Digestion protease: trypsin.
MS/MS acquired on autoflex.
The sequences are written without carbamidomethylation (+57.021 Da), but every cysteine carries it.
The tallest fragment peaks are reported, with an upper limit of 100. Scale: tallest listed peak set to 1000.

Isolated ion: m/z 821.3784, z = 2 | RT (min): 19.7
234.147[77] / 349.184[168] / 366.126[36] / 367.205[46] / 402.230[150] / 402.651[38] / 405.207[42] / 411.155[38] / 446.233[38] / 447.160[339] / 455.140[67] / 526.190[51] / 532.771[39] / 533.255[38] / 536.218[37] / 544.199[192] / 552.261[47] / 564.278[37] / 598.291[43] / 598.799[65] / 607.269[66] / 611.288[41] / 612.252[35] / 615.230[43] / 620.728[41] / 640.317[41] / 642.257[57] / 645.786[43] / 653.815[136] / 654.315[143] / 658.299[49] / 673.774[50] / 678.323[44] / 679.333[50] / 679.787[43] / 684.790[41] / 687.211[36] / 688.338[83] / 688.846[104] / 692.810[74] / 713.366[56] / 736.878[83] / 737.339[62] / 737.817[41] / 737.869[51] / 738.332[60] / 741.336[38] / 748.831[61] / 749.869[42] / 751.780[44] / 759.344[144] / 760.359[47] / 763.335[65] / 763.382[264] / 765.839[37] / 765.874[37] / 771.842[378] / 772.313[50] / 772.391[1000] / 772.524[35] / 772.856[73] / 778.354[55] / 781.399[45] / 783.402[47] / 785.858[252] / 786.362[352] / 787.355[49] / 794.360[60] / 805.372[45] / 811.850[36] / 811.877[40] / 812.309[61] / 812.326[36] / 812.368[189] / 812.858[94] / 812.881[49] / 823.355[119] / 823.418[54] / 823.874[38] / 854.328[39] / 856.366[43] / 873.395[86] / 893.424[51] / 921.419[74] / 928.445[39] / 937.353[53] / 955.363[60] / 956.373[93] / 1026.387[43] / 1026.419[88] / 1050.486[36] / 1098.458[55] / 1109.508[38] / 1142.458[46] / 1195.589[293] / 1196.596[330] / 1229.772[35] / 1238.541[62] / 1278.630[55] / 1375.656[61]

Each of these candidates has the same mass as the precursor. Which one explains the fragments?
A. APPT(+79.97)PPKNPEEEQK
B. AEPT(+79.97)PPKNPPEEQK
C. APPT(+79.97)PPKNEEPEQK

APPT(+79.97)PPKNPEEEQK, option A.

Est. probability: 0.99
Matched peaks:
ion	m/z
b4-H3PO4+	349.18
b5-H3PO4+	446.23
b4+	447.16
y4+	533.26
y10++	598.29
y12-H3PO4++	688.34
y12-H3PO4++ M+1	688.85
y13-H3PO4++	736.88
y12++	737.34
y6-H2O+	741.34
y6+	759.34
p-H3PO4++	772.39
y13++	785.86
y13++ M+1	786.36
p-H2O++	812.37
p-NH3++	812.86
y7-NH3+	856.37
y7+	873.40
b10+	1109.51
y10+	1195.59
y10+ M+1	1196.60
b11+	1238.54
y11-H3PO4+	1278.63